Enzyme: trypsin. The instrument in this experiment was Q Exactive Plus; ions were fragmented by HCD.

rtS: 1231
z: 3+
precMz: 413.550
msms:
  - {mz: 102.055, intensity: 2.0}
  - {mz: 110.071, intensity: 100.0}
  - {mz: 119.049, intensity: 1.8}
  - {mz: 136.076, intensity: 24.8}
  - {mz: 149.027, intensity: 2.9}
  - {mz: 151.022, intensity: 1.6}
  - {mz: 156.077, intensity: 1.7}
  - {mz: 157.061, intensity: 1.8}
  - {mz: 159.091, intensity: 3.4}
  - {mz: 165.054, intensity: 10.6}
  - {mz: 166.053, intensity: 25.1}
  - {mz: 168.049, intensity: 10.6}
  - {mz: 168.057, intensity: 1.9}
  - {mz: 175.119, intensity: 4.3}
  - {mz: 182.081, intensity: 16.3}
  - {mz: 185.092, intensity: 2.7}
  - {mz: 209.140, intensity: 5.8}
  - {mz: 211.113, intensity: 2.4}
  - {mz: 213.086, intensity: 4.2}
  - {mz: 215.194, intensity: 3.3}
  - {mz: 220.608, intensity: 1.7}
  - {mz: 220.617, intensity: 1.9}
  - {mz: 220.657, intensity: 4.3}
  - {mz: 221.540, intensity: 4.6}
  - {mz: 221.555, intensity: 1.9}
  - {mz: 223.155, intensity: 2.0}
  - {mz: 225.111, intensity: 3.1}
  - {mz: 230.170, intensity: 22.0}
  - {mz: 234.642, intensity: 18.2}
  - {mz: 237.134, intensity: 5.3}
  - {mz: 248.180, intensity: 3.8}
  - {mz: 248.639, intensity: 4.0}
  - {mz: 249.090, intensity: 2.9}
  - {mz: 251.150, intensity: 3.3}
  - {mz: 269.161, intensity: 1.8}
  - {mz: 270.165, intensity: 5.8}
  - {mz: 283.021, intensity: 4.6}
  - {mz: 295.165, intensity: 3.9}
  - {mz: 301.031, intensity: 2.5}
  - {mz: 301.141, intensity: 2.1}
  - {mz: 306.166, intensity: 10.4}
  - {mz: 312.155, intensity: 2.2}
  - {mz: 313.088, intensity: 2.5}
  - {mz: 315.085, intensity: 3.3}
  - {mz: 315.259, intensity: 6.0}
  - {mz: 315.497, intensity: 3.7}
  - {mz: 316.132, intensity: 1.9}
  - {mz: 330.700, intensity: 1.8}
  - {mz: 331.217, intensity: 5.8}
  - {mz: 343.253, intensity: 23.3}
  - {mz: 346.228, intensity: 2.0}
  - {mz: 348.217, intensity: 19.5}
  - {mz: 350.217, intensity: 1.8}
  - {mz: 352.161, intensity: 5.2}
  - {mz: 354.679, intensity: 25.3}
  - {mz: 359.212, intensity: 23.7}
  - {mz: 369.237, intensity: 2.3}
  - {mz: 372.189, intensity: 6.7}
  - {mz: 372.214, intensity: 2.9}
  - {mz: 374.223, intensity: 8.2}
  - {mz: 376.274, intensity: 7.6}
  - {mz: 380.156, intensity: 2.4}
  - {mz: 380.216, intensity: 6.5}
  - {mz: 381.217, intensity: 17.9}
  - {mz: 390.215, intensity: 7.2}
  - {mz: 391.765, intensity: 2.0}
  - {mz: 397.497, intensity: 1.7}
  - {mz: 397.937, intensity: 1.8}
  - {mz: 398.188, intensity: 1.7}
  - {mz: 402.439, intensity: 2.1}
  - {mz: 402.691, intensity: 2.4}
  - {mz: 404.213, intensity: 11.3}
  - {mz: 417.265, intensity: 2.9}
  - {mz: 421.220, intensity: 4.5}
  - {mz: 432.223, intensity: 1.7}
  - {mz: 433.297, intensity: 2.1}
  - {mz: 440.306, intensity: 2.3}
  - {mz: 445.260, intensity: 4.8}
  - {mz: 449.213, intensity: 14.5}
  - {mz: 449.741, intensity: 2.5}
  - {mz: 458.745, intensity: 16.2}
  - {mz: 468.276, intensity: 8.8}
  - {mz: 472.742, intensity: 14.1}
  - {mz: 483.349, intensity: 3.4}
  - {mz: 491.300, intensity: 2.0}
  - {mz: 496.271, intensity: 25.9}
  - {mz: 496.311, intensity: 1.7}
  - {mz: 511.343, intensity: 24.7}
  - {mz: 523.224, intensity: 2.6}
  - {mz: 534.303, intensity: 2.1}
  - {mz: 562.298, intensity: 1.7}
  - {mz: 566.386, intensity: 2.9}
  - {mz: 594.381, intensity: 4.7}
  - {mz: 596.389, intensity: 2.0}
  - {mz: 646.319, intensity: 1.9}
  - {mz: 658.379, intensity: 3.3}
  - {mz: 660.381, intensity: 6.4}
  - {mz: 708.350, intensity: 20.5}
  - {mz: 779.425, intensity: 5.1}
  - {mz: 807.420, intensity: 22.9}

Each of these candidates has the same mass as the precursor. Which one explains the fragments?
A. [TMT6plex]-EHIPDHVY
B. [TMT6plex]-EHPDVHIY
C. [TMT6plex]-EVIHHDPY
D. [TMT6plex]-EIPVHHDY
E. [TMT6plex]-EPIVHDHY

Answer: B ([TMT6plex]-EHPDVHIY).

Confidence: 0.99
Explained peaks: [(110.07, "H immonium"), (496.27, "b2"), (354.68, "b4(2+)"), (136.08, "Y immonium"), (359.21, "b1"), (807.42, "b5"), (230.17, "whole tag"), (708.35, "b4"), (182.08, "y1"), (449.21, "internal-HPDV"), (472.74, "b6(2+)"), (404.21, "b5(2+)"), (468.28, "a2"), (372.19, "y6(2+)"), (331.22, "a1"), (209.14, "internal-VH-CO"), (237.13, "internal-VH"), (352.16, "internal-DVH"), (779.43, "a5"), (213.09, "internal-PD"), (248.64, "b2(2+)"), (295.17, "y2"), (251.15, "internal-HI"), (185.09, "internal-PD-CO"), (312.16, "internal-PDV"), (223.16, "internal-HI-CO"), (102.06, "E immonium"), (646.32, "y5"), (350.22, "internal-VHI"), (562.30, "internal-PDVHI"), (432.22, "y3")]